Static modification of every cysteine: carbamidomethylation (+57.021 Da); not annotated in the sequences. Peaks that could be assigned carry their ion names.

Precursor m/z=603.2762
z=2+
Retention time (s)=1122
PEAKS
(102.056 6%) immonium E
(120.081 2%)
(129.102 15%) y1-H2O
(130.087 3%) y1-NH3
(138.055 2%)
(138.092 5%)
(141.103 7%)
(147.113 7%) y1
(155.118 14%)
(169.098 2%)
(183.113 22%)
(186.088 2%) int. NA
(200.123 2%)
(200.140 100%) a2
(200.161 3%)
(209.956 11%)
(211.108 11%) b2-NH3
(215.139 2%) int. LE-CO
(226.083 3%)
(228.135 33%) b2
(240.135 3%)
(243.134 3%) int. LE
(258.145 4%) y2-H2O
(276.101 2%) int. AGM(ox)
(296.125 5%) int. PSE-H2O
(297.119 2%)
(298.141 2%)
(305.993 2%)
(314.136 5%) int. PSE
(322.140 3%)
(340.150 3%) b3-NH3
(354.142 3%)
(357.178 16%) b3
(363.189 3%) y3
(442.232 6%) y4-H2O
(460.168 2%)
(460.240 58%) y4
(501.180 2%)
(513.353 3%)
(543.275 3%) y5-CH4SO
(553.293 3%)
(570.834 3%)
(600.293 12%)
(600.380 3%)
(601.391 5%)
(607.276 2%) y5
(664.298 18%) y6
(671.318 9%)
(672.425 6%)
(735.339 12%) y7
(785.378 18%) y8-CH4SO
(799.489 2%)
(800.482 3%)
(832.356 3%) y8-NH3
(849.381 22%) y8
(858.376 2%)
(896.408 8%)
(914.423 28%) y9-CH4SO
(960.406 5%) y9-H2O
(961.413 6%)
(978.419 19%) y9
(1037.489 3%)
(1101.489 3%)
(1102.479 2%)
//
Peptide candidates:
* NLENAGM(ox)PSEK | 0.99
PTMs: oxidation on M7
Elemental formula: C48H80N14O20S
Matched intensity: 72%
Cleavages seen: 8 of 10
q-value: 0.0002
Stretches of unproven order: N1-L2, S9-E10

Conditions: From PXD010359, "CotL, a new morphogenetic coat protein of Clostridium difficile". Material from Clostridioides difficile 630 was analysed. Peptides were generated by digestion with trypsin. Which instrument and fragmentation? Q Exactive HF and HCD.